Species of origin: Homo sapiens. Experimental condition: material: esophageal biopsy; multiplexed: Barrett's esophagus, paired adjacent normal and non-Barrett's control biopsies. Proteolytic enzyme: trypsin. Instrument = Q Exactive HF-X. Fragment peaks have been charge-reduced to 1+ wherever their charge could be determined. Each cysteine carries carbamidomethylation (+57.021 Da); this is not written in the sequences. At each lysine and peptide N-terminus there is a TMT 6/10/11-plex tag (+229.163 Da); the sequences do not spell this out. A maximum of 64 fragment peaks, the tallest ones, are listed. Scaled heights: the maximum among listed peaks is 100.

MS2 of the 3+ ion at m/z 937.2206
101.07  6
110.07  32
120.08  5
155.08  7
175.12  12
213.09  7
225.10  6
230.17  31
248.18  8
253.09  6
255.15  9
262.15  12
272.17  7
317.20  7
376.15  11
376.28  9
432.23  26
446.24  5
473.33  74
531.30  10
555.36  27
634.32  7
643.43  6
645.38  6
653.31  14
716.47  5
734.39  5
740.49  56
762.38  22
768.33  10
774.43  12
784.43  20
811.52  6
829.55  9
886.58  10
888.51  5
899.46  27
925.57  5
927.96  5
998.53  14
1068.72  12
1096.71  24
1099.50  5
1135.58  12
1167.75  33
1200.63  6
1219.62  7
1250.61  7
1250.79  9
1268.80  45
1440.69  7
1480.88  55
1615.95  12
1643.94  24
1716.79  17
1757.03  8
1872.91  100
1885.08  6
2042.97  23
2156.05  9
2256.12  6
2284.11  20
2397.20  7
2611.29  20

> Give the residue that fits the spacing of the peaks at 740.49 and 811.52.
Subtraction gives 71.03, which matches the residue mass of alanine (A) (71.04).

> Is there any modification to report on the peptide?
No reportable modification.

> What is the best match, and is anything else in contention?
EKIGPIATPDYIQNAPGLPK
Reliability: 99%
Could also be: none

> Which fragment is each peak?
| m/z | ion |
|---|---|
| 101.07 | imm. Q |
| 230.17 | cleaved tag |
| 376.15 | int PDY |
| 376.28 | y1 |
| 473.33 | y2 |
| 643.43 | y4 |
| 716.47 | b2 |
| 740.49 | y5 |
| 811.52 | y6 |
| 829.55 | b3 |
| 886.58 | b4 |
| 925.57 | y7 |
| 1068.72 | a6 |
| 1096.71 | b6 |
| 1167.75 | b7 |
| 1250.79 | b8-H2O |
| 1268.80 | b8 |
| 1480.88 | b10 |
| 1615.95 | a11 |
| 1643.94 | b11 |
| 1757.03 | b12 |
| 1885.08 | b13 |

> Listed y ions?
y1, y2, y4, y5, y6 and y7.

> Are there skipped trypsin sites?
Uncut after K2; total 1.

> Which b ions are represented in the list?
b2, b3, b4, b6, b7, b8, b10, b11, b12 and b13.

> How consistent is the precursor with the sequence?
Since the calculated m/z is 937.2192, the error works out to +1.5 ppm.